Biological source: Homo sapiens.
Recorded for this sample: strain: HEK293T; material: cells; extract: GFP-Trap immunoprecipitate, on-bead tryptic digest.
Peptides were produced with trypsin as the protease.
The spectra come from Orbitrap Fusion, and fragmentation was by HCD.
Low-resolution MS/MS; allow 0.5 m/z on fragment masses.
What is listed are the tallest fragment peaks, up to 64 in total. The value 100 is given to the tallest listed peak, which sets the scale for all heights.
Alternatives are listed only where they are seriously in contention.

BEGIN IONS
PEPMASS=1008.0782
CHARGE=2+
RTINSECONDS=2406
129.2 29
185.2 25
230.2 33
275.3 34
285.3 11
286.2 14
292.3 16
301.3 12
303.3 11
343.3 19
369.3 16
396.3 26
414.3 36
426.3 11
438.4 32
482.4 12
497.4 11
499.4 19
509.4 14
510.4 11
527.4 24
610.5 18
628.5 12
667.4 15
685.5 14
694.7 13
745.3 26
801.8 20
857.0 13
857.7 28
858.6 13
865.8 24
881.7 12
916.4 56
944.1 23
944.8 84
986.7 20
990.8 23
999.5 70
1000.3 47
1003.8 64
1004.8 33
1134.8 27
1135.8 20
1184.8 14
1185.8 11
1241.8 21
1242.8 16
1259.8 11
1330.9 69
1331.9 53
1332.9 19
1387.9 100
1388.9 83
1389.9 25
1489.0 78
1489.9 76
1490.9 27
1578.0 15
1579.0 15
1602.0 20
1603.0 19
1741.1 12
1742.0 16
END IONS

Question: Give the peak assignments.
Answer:
mz,ion
129.2,y1-H2O
185.2,b2
275.3,y2
286.2,b3
396.3,b4-H2O
414.3,b4
438.4,y3
499.4,a5
509.4,b5-H2O
527.4,b5
610.5,b6-H2O
628.5,b6
667.4,b7-H2O
685.5,b7
694.7,y12^2
745.3,y13^2
801.8,y14^2
865.8,y15^2
881.7,b9
916.4,y16^2
986.7,y8-NH3
999.5,p-H2O^2
1003.8,y8
1004.8,y8 isotope
1134.8,y9
1135.8,y9 isotope
1330.9,y11
1331.9,y11 isotope
1387.9,y12
1388.9,y12 isotope
1489.0,y13
1489.9,y13 isotope
1578.0,b15
1579.0,b15 isotope
1602.0,y14
1603.0,y14 isotope
1741.1,b16
1742.0,b16 isotope

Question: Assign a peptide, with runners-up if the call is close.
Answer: LATQLTGPVMPVRNVYKK
Certainty: high, 99%

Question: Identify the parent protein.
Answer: Large ribosomal subunit protein eL13 (RPL13, P26373), residues 146 to 163.

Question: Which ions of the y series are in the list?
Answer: y2, y3, y8, y9, y11, y12, y13, y14, y15 and y16.

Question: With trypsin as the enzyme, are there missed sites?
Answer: missed=2; after R13 and K17.